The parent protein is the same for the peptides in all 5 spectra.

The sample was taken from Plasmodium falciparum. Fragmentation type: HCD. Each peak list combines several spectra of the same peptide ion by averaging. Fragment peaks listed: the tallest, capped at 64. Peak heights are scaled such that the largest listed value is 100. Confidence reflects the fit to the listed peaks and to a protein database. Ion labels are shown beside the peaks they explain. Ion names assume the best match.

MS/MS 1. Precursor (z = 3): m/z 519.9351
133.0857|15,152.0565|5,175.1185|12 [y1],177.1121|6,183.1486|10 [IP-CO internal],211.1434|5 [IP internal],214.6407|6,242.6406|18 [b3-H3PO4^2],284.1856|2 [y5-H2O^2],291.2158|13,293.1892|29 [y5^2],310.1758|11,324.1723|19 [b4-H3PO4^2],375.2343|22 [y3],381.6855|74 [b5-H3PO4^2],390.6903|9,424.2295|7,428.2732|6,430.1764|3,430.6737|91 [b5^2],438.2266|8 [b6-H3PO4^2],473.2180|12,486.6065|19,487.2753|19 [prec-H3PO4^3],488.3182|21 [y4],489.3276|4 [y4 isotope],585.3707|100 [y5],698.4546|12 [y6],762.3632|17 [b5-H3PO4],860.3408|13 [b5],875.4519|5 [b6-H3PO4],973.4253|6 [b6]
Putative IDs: {"(+144.10)-RNS(+79.97)YDIPITVR": "99%"}

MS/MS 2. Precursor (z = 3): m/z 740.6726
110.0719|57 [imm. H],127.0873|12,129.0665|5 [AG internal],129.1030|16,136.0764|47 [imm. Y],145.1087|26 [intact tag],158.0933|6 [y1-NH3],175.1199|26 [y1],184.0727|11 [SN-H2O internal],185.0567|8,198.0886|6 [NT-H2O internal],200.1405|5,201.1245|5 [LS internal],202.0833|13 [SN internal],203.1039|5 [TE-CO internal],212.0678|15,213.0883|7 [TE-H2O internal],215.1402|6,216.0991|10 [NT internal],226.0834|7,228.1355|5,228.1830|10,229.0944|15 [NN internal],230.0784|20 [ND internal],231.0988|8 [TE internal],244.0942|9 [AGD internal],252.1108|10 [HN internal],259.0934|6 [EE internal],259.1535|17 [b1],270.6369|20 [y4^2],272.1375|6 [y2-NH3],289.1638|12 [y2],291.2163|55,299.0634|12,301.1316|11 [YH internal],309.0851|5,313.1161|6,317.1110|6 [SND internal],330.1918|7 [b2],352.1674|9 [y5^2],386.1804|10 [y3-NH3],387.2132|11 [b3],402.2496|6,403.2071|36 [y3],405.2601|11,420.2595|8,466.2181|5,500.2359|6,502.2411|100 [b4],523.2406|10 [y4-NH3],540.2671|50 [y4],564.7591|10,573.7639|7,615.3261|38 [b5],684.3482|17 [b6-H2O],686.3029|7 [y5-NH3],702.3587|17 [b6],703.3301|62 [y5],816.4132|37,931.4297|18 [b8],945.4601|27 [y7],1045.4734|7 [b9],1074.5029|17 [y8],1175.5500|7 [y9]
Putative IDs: {"(+144.10)-NAGDLSNDNTEEIYHNNR": "99%"}

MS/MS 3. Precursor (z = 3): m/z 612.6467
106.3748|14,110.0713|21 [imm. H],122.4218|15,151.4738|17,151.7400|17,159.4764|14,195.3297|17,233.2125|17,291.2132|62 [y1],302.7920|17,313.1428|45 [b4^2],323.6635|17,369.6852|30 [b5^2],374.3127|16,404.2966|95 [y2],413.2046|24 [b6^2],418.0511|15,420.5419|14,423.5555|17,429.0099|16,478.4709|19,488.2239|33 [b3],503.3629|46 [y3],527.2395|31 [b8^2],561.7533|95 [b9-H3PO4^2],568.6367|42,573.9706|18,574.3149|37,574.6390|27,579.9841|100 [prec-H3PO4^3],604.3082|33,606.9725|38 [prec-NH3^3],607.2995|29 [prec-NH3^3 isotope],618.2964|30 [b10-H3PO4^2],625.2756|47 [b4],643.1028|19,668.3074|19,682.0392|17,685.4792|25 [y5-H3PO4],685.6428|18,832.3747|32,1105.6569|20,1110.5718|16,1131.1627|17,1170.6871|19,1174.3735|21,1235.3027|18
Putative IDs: {"(+144.10)-NNDHLSNNS(+79.97)LVLK(+144.10)": "95%"}

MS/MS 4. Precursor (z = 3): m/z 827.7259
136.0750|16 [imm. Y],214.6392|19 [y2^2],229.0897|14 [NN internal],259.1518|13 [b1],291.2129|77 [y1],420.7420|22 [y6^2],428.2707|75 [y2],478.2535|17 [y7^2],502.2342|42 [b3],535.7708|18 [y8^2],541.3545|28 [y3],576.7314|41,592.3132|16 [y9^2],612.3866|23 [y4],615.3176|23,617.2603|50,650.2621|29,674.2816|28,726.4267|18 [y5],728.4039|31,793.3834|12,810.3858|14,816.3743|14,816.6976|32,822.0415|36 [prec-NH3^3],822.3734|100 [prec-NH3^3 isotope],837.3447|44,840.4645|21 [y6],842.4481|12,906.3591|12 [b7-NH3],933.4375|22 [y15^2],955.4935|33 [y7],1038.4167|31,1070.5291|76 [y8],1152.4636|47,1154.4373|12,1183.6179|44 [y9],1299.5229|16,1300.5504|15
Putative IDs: {"(+144.10)-NNENGYSNNFLDDNNALHK(+144.10)": "99%"}

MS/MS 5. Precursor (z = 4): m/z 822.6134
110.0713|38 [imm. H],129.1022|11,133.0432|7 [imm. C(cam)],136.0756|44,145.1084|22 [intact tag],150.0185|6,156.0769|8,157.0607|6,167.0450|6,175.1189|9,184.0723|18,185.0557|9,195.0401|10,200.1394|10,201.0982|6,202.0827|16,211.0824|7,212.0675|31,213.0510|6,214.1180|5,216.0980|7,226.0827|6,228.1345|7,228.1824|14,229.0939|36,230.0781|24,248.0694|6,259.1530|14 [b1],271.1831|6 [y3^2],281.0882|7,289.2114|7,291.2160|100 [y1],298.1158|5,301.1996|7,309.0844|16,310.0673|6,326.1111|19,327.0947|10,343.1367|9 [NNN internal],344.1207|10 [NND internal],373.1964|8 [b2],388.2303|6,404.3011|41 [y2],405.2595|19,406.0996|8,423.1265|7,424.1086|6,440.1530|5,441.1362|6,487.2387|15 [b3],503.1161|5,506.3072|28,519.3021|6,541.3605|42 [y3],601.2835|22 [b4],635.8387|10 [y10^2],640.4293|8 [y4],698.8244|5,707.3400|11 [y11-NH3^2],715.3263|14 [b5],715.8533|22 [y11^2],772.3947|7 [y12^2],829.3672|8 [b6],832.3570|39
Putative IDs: {"(+144.10)-NNNNNNDNNNDNDNIC(+57.02)SNSNNNVHIK(+144.10)": "99%"}

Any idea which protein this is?
Putative E3 ubiquitin-protein ligase protein PFF1365c (PFF1365c, C6KTB7).